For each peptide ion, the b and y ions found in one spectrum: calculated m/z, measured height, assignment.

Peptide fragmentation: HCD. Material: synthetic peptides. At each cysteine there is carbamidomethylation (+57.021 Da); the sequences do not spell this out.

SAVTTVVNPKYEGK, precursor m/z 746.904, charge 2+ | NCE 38
147.113; 6 = y1+ | 159.076; 46 = b2+ | 204.134; 25 = y2+ | 258.145; 35 = b3+ | 333.177; 11 = y3+ | 359.193; 14 = b4+
418.219; 2 = y7++ | 460.240; 4 = b5+ | 467.753; 3 = y8++ | 496.240; 33 = y4+ | 517.287; 3 = y9++ | 559.309; 5 = b6+
567.811; 2 = y10++ | 618.335; 3 = y11++ | 624.335; 10 = y5+ | 703.388; 15 = y13++ | 721.388; 100 = y6+ | 835.431; 35 = y7+
934.499; 38 = y8+ | 1033.568; 17 = y9+ | 1134.615; 16 = y10+ | 1235.663; 15 = y11+

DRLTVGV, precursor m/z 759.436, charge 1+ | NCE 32
175.108; 3 = y2+ | 272.135; 23 = b2+ | 274.176; 4 = y3+ | 375.224; 4 = y4+ | 385.219; 6 = b3+ | 486.267; 8 = b4+
488.308; 2 = y5+ | 585.336; 8 = b5+ | 642.357; 9 = b6+ | 644.409; 100 = y6+

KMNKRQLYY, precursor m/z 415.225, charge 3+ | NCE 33
182.081; 100 = y1+ | 329.694; 8 = b5++ | 345.145; 10 = y2+ | 393.724; 10 = b6++ | 450.266; 22 = b7++ | 492.767; 2 = y7++
531.797; 20 = b8++ | 558.287; 8 = y8++

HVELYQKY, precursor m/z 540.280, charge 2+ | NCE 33
182.081; 23 = y1+ | 237.135; 92 = b2+ | 240.134; 67 = b4++ | 310.176; 58 = y2+ | 366.177; 45 = b3+ | 438.235; 7 = y3+
479.261; 100 = b4+ | 601.298; 8 = y4+ | 642.325; 82 = b5+ | 714.382; 6 = y5+ | 770.383; 46 = b6+ | 843.425; 21 = y6+
898.478; 3 = b7+ | 942.493; 11 = y7+

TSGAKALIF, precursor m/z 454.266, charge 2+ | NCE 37
166.086; 100 = y1+ | 189.087; 30 = b2+ | 246.108; 10 = b3+ | 279.170; 13 = y2+ | 296.197; 2 = y5++ | 317.146; 13 = b4+
445.241; 15 = b5+ | 516.278; 47 = b6+ | 591.386; 5 = y5+ | 629.362; 56 = b7+ | 719.445; 4 = y7+ | 742.446; 5 = b8+
806.477; 2 = y8+

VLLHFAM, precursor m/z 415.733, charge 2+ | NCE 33
150.058; 100 = y1+ | 213.160; 48 = b2+ | 221.095; 12 = y2+ | 368.164; 14 = y3+ | 463.303; 47 = b4+ | 505.223; 96 = y4+
618.307; 54 = y5+ | 681.408; 17 = b6+ | 731.391; 44 = y6+

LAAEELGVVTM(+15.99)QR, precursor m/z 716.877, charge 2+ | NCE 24
175.119; 3 = y1+ | 185.128; 11 = b2+ | 256.166; 9 = b3+ | 303.178; 5 = y2+ | 385.208; 11 = b4+ | 450.213; 10 = y3+
460.255; 1 = y8++ | 514.251; 27 = b5+ | 524.776; 1 = y9++ | 551.261; 39 = y4+ | 589.298; 2 = y10++ | 624.816; 7 = y11++
627.335; 24 = b6+ | 650.329; 57 = y5+ | 660.335; 2 = y12++ | 684.356; 10 = b7+ | 749.397; 20 = y6+ | 783.425; 17 = b8+
806.419; 100 = y7+ | 882.493; 9 = b9+ | 919.503; 35 = y8+ | 983.541; 2 = b10+ | 1048.546; 18 = y9+ | 1177.588; 8 = y10+
1248.625; 6 = y11+

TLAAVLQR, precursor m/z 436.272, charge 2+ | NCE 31
175.119; 6 = y1+ | 215.139; 22 = b2+ | 286.176; 6 = b3+ | 303.178; 3 = y2+ | 357.213; 2 = b4+ | 416.262; 10 = y3+
515.330; 14 = y4+ | 586.367; 27 = y5+ | 657.404; 100 = y6+ | 770.488; 3 = y7+

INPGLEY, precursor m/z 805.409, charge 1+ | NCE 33
182.081; 2 = y1+ | 228.134; 15 = b2+ | 311.124; 5 = y2+ | 382.208; 13 = b4+ | 424.208; 4 = y3+ | 481.229; 2 = y4+
495.293; 4 = b5+ | 578.282; 100 = y5+ | 624.335; 3 = b6+ | 692.325; 2 = y6+

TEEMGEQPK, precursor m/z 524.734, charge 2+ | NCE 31
147.113; 12 = y1+ | 231.098; 100 = b2+ | 244.166; 77 = y2+ | 345.168; 4 = y6++ | 360.140; 34 = b3+ | 372.224; 9 = y3+
558.288; 55 = y5+ | 689.329; 46 = y6+ | 818.371; 90 = y7+ | 947.414; 9 = y8+

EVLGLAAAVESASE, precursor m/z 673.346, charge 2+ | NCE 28
148.060; 59 = y1+ | 229.118; 31 = b2+ | 235.092; 100 = y2+ | 306.130; 9 = y3+ | 342.202; 7 = b3+ | 393.162; 11 = y4+
399.224; 10 = b4+ | 512.308; 11 = b5+ | 522.204; 14 = y5+ | 583.345; 12 = b6+ | 654.382; 22 = b7+ | 725.419; 33 = b8+
824.488; 24 = b9+ | 953.530; 7 = b10+ | 1040.562; 6 = b11+

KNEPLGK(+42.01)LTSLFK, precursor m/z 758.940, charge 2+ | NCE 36
147.113; 57 = y1+ | 243.145; 34 = b2+ | 294.181; 100 = y2+ | 372.188; 57 = b3+ | 405.229; 8 = b7++ | 407.265; 15 = y3+
494.297; 36 = y4+ | 512.295; 8 = b9++ | 573.350; 16 = y10++ | 595.345; 43 = y5+ | 708.429; 34 = y6+ | 809.452; 26 = b7+
878.535; 7 = y7+ | 922.536; 13 = b8+ | 935.556; 52 = y8+ | 1048.640; 16 = y9+ | 1110.615; 15 = b10+ | 1145.693; 95 = y10+
1223.699; 7 = b11+ | 1274.735; 20 = y11+ | 1388.778; 8 = y12+